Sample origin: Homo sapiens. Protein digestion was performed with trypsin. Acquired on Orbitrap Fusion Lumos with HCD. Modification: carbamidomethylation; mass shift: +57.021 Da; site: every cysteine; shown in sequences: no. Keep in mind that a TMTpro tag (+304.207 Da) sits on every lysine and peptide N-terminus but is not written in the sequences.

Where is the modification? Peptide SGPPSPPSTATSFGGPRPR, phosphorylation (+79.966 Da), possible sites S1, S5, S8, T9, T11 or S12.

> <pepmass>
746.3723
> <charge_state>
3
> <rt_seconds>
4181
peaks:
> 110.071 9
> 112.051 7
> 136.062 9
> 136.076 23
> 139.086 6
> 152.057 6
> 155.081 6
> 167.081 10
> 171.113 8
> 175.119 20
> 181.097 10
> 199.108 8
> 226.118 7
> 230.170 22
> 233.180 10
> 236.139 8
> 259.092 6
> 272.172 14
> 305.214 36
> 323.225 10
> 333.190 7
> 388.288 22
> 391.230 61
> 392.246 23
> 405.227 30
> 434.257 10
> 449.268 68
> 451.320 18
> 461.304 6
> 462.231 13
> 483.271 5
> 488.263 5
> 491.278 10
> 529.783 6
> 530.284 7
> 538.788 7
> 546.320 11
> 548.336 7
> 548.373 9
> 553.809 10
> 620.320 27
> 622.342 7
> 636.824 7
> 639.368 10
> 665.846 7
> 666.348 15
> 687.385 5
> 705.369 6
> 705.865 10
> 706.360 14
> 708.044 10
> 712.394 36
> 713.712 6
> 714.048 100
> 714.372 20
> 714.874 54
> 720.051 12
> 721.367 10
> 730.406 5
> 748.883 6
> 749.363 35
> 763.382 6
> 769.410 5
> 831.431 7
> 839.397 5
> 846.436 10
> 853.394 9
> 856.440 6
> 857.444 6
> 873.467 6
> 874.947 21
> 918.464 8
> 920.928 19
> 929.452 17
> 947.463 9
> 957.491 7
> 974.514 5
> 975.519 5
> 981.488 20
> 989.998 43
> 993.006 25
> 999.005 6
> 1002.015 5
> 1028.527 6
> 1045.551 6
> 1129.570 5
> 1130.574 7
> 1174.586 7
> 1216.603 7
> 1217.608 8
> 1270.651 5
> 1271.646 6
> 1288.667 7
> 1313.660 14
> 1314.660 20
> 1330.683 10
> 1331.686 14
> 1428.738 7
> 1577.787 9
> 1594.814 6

The modified residue is S5: SGPPS[+79.9663]PPSTATSFGGPRPR. A modification at S5 accounts for y13(2+) at 665.846, y14(2+) at 714.372 and y13 at 1330.683, whereas one at S8 does not. The evidence from b1 at 392.246, b2 at 449.268 and b3 at 546.320 fits S5 and not S1. Supporting ion data: y13(2+) at 665.846, y14(2+) at 714.372 and y13 at 1330.683. Fit: S5, not T9.

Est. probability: 0.99
Peak identities: 175.119 (y1), 272.172 (y2), 639.368 (y6), 873.467 (y8), 974.514 (y9), 1045.551 (y10), 1330.683 (y13), 665.846 (y13(2+)), 714.372 (y14(2+)), 392.246 (b1), 449.268 (b2), 546.320 (b3), 622.342 (y6-NH3), 769.410 (y7-NH3), 856.440 (y8-NH3), 957.491 (y9-NH3), 1028.527 (y10-NH3), 1129.570 (y11-NH3), 1216.603 (y12-NH3), 1313.660 (y13-NH3), 705.369 (y14-H2O(2+)), 705.865 (y14-NH3(2+)), 748.883 (y15-H3PO4(2+)), 712.394 (b5-H3PO4), 713.712 (precursor-H3PO4(3+)), 305.214 (intact tag), 706.360 (y14-NH3(2+) isotope), 975.519 (y9 isotope), 1130.574 (y11-NH3 isotope), 1217.608 (y12-NH3 isotope), 1314.660 (y13-NH3 isotope), 1331.686 (y13 isotope)